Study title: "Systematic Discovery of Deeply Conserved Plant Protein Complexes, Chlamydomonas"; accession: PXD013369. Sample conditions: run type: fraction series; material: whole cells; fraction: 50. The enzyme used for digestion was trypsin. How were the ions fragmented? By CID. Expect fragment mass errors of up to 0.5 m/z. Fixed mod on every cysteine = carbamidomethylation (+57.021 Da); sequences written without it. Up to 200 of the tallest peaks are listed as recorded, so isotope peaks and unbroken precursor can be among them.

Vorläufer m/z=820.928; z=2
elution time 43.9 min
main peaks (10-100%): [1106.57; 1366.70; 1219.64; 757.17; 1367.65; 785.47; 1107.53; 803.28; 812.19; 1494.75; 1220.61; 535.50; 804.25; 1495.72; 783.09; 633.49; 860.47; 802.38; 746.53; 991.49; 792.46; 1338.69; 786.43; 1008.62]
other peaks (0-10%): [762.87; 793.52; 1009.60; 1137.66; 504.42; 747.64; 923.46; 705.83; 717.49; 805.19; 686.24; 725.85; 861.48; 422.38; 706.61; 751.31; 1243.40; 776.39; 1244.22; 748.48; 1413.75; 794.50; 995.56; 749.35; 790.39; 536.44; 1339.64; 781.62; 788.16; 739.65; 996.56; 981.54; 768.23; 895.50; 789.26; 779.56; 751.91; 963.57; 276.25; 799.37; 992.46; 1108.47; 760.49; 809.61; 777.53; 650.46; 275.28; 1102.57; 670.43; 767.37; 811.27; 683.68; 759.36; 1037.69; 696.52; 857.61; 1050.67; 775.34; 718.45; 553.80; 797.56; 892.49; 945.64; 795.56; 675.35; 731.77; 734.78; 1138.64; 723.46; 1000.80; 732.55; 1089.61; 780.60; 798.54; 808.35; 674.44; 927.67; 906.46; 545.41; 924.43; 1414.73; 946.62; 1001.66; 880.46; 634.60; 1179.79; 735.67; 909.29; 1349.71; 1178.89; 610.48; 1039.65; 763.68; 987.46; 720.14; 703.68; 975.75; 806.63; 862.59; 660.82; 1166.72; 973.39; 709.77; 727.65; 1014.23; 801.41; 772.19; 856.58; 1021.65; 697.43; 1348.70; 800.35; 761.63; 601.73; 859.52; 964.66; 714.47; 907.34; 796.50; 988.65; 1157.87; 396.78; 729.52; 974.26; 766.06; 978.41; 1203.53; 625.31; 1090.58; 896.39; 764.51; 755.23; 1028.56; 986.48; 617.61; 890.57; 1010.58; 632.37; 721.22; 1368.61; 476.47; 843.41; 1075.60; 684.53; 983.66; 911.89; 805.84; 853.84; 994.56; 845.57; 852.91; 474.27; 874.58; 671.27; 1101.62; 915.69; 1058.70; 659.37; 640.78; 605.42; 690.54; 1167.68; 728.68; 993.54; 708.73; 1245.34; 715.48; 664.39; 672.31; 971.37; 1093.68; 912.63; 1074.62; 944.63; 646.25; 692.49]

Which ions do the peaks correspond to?
275.28 y2+, 422.38 y3+, 535.50 y4+, 650.46 y5+, 895.50 y7+, 1008.62 y8+, 1137.66 y9+, 1413.75 y11+, 785.47 y12++, 504.42 b4+, 746.53 b6+, 860.47 b7+, 991.49 b8+, 1106.57 b9+, 1219.64 b10+, 1366.70 b11+, 1494.75 b12+, 1348.70 b11-H2O+, 1349.71 b11-NH3+, 1338.69 a11+, 633.49 b5+ or y5-NH3+, 812.19 precursor-H2O++, 536.44 y4+ iso1, 861.48 b7+ iso1, 896.39 y7+ iso1, 992.46 b8+ iso1, 1107.53 b9+ iso1, 1138.64 y9+ iso1, 1220.61 b10+ iso1, 1367.65 b11+ iso1, 1414.73 y11+ iso1, 1495.72 b12+ iso1

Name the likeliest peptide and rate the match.
ARFEELNMDLFKK
How sure: 0.99

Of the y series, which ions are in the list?
y2, y3, y4, y5, y7, y8, y9, y11 and y12.

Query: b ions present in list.
b4, b6, b7, b8, b9, b10, b11 and b12.

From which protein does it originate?
Uncharacterized protein (CHLRE_02g080600v5, A0A2K3E0I1), residues 352 to 364; the same sequence is also encoded elsewhere (other genes: 1).

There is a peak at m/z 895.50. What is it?
The peak at m/z 895.50 belongs to y7+, i.e. the last 7 residues (NMDLFKK), charge 1+.